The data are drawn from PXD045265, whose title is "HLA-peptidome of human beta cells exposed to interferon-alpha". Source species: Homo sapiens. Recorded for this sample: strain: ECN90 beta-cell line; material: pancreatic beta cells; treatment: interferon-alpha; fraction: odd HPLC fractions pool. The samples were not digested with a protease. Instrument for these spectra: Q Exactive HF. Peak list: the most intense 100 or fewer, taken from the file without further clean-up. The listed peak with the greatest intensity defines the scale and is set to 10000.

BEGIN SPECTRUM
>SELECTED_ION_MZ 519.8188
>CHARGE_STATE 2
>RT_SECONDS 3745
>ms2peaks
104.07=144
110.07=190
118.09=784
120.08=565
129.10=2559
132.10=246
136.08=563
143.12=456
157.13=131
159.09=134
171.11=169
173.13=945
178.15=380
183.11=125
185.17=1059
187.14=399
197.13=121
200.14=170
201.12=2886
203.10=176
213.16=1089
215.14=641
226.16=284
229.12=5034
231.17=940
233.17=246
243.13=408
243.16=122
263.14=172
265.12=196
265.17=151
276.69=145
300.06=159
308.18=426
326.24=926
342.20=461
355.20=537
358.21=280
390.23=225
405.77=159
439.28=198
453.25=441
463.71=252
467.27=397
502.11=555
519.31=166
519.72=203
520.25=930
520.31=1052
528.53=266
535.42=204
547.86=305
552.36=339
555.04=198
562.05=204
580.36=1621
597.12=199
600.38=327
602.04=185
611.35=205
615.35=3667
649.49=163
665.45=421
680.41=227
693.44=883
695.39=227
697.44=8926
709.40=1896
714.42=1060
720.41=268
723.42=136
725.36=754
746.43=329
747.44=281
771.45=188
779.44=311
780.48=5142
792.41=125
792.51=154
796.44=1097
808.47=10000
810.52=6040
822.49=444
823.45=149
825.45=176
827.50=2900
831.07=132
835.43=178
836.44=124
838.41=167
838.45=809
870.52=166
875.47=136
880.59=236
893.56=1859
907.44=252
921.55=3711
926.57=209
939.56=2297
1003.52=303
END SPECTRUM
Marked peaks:
118.09,y1 +V
231.17,y2 +L
697.44,y6
810.52,y7 +L
405.77,y7++
939.56,y8 +E
229.12,b2 +VE
342.20,b3 +L
709.40,b6 +PRN
355.20,b6++
808.47,b7 +V
921.55,b8 +L
213.16,y2-H2O
680.41,y6-NH3
201.12,a2
780.48,a7
893.56,a8
215.14,int(EL-CO)
243.13,int(EL)
467.27,int(PRNV)
580.36,int(PRNVL)
First choice: VELPRNVLV
Conf.: 99%
Calculated monoisotopic mass: 1037.6233 Da; Explained intensity: 61%; Organism: Homo sapiens; Neutral mass: 1037.623 Da; Residues the ladder does not order: P4-N6